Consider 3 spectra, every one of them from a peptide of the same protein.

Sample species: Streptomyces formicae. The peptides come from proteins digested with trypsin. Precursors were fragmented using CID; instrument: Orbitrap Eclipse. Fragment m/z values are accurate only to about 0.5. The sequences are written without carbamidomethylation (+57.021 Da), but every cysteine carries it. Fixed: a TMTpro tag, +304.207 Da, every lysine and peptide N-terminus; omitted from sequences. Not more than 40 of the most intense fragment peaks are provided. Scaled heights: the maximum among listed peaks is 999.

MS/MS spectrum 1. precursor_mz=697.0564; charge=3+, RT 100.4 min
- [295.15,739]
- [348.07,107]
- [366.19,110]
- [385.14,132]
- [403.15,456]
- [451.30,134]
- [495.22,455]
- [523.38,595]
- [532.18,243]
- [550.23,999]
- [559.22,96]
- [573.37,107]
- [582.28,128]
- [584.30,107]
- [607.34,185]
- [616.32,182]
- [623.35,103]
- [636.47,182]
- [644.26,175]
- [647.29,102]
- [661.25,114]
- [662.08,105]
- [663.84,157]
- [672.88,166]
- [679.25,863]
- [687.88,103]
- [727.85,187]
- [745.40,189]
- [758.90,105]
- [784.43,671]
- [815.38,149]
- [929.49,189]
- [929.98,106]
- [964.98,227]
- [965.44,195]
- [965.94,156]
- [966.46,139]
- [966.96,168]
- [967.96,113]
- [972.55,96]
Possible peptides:
#1 DRDELLANLTALVEGR [99%]
Labelled peaks:
* 559.22 = b2-NH3+ or b7++
* 573.37 = y5+
* 607.34 = b8-H2O++
* 616.32 = b8++
* 644.26 = y6+
* 672.88 = b9++
* 745.40 = y7+
* 758.90 = b11++
* 815.38 = b12++
* 929.49 = b14++
* 972.55 = y9+

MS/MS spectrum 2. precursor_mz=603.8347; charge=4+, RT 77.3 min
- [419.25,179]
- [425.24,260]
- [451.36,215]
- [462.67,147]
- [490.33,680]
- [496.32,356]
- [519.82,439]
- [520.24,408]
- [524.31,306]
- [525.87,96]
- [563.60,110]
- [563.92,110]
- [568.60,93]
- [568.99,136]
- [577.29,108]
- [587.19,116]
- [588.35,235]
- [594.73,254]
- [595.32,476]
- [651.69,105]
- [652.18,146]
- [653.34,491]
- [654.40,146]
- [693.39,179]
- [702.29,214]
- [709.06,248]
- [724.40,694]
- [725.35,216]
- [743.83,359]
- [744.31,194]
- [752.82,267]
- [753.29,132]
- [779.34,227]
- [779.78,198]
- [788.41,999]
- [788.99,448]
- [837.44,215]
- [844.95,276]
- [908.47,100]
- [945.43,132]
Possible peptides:
#1 TNRPEESALTTALAEVHIR [99%]
Labelled peaks:
* 419.25 = y7++
* 425.24 = y3+
* 520.24 = b2+
* 524.31 = y4+
* 595.32 = b8++
* 653.34 = y5+
* 654.40 = y5+ isotope
* 693.39 = b10-H2O++
* 702.29 = b10++
* 724.40 = y6+
* 725.35 = y6+ isotope
* 743.83 = b11-H2O++
* 752.82 = b11++
* 779.34 = b12-H2O++
* 788.41 = b12++
* 837.44 = y7+
* 844.95 = b13++
* 908.47 = y8+
* 945.43 = b15++

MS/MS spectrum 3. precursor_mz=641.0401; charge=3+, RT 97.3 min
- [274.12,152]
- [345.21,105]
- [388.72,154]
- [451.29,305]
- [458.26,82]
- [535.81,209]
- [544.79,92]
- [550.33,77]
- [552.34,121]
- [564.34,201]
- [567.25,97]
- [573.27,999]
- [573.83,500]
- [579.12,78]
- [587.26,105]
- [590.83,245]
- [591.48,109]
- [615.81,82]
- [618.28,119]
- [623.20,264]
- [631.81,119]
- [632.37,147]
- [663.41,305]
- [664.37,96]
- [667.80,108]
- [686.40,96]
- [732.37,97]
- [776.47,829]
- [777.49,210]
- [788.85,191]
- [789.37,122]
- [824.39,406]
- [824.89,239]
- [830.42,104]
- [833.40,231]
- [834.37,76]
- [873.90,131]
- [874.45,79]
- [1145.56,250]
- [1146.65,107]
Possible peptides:
#1 GSTLLPGSAFVELAVR [99%]
Labelled peaks:
* 274.12 = y2+
* 345.21 = y3+
* 388.72 = b5++
* 458.26 = y4+
* 535.81 = b9-H2O++
* 544.79 = b9++
* 550.33 = b3+
* 564.34 = y11-H2O++
* 573.27 = y11++
* 587.26 = y5+
* 618.28 = b10++
* 663.41 = b4+
* 664.37 = b4+ isotope
* 667.80 = b11++
* 686.40 = y6+
* 732.37 = b12++
* 776.47 = b5+
* 777.49 = b5+ isotope
* 788.85 = b13++
* 824.39 = b14++
* 833.40 = y7+
* 834.37 = y7+ isotope
* 873.90 = b15++
* 1145.56 = y11+
* 1146.65 = y11+ isotope

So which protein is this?
Malonyl CoA-acyl carrier protein transacylase (KY5_7336, A0A291QLK1).